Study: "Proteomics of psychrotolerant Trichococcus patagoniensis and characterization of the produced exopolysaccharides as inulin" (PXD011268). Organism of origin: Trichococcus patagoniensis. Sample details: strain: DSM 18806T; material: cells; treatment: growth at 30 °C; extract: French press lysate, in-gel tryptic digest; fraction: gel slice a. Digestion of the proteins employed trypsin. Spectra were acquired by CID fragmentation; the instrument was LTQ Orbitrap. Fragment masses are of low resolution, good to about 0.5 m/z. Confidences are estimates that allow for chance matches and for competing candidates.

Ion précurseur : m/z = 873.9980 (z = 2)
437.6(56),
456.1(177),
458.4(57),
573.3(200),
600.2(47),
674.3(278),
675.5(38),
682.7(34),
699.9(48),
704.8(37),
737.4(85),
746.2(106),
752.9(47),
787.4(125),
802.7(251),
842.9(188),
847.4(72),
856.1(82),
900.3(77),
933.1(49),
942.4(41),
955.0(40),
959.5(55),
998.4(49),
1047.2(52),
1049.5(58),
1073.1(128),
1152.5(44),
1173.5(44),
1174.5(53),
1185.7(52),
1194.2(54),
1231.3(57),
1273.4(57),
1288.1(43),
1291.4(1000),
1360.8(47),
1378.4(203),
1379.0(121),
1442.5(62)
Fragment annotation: y7 at 573.3, y8 +T at 674.3, y9 +L at 787.4, y10 +I at 900.3, y13 +PFF at 1291.4, y14 +S at 1378.4, y15^2 +L at 746.2, y16^2 +L at 802.7, b5 at 456.1, b8 +PFF at 847.4, b10 +IL at 1073.1, b11 +T at 1174.5, b12 +G at 1231.3, b15 +GPG at 1442.5, y13-18 at 1273.4, y15-18^2 at 737.4, b9-18 at 942.4, y8 M+1 at 675.5
Interpretation: AALLSPFFILTGGPGTGK
Confidence in the match: firm, 99%
Next best: none
Chemical formula: C83H131N19O22
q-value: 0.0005
Protein: ATP-dependent RecD2 DNA helicase (recD2, A0A2T5IRB0)
Location: 345-362
Precursor neutral mass: 1745.981 Da